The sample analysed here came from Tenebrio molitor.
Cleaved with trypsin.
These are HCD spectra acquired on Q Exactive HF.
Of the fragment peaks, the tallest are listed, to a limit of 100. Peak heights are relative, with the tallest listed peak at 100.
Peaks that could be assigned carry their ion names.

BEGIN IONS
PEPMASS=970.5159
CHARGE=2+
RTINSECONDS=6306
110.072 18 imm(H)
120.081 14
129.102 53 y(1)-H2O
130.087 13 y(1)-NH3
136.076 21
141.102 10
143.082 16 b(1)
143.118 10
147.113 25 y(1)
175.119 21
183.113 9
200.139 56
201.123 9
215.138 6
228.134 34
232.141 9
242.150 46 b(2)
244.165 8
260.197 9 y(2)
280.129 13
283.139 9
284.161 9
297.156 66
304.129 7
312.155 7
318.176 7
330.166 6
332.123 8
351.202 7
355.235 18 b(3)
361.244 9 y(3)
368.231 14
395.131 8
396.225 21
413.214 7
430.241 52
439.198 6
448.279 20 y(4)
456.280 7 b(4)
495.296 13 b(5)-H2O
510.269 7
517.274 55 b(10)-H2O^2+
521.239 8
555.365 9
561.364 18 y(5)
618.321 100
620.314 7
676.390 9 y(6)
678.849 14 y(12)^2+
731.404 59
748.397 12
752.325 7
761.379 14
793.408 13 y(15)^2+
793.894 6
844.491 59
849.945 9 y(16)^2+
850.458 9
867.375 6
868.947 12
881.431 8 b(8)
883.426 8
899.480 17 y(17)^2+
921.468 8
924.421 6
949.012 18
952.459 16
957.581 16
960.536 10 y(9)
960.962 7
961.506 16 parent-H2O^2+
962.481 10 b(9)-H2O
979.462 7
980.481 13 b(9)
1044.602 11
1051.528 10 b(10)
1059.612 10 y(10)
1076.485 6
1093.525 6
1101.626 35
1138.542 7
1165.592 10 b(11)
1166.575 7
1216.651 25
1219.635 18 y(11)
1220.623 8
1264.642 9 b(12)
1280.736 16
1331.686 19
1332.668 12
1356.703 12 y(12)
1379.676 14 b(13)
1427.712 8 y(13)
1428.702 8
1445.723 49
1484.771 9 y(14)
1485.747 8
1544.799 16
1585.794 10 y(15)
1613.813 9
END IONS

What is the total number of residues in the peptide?
Residues: 18.

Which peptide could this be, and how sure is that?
{"(carb)-VVLTGAHC(cam)VANVDISTIK": 0.85}